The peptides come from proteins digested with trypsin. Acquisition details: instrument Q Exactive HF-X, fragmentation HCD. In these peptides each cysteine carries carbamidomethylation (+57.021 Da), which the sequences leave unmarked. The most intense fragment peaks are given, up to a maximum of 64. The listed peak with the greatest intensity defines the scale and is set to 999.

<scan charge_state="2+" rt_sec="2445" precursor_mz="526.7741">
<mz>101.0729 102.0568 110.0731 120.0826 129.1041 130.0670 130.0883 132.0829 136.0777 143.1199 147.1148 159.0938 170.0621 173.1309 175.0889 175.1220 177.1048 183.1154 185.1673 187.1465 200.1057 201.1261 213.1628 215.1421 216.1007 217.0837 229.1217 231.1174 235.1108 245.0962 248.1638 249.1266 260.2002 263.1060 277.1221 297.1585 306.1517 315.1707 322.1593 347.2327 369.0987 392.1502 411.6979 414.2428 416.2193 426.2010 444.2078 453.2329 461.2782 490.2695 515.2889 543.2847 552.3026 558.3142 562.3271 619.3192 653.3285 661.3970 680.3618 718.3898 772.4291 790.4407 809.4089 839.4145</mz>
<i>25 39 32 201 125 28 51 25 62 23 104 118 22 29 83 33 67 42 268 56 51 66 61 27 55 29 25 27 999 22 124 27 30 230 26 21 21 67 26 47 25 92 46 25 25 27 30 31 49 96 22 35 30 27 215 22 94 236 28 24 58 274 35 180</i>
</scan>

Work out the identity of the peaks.
102.0568 imm E
120.0826 imm F
129.1041 y1-H2O
130.0883 y1-NH3
147.1148 y1
173.1309 int. VT-CO
183.1154 int. VT-H2O
201.1261 int. VT
216.1007 int. TN
229.1217 int. EV
235.1108 a2
245.0962 b2-H2O
248.1638 y2
249.1266 int. FE-CO
263.1060 b2
277.1221 int. FE
297.1585 int. VTN-H2O
315.1707 int. VTN
347.2327 y3
392.1502 b3
414.2428 int. VTNV
416.2193 int. TNVT
461.2782 y4
562.3271 y5
661.3970 y6
772.4291 y7-H2O
790.4407 y7

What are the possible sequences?
DFEVTNVTK
Certainty: 0.99
Likely also present: DEEQVFMR [z=2] - y1 175.1220, y3 453.2329, y4 552.3026, y5 680.3618, y6 809.4089